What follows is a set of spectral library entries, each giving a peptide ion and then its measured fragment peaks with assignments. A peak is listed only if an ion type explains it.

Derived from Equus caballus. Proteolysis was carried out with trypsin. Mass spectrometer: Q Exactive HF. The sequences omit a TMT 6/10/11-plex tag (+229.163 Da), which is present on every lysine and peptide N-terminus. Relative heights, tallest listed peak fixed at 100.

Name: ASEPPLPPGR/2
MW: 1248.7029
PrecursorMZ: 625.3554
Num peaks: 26
112.087 10 immonium R-17
155.081 4 internal-PG
157.108 5 y1-18
158.092 16 y1-17
175.119 73 y1
230.170 100 whole tag
273.211 14 a1
301.206 21 b1
308.196 6 internal-PPL
312.166 15 y3-17
329.193 7 y3
360.244 8 a2
388.239 22 b2
409.219 34 y4-17
426.245 35 y4
489.286 25 a3
499.270 4 b3-18
517.282 69 b3
614.335 26 b4
636.382 9 y6
711.387 5 b5
716.407 9 y7-17
733.434 92 y7
796.476 18 a6
824.470 24 b6
949.509 8 y9
Match confidence: 0.99

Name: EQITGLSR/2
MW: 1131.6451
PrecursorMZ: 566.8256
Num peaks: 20
112.087 8 immonium R-17
158.092 16 y1-17
175.119 40 y1
230.170 100 whole tag
245.124 11 y2-17
331.218 9 a1
359.212 17 b1
432.257 4 y4
487.271 28 b2
533.304 9 y5
557.824 12 precursor-18^2+
572.360 7 a3
600.355 13 b3
646.388 7 y6
701.404 9 b4
740.414 5 b5-18
758.425 34 b5
774.445 14 y7
843.515 4 a6
871.509 8 b6
Match confidence: 0.99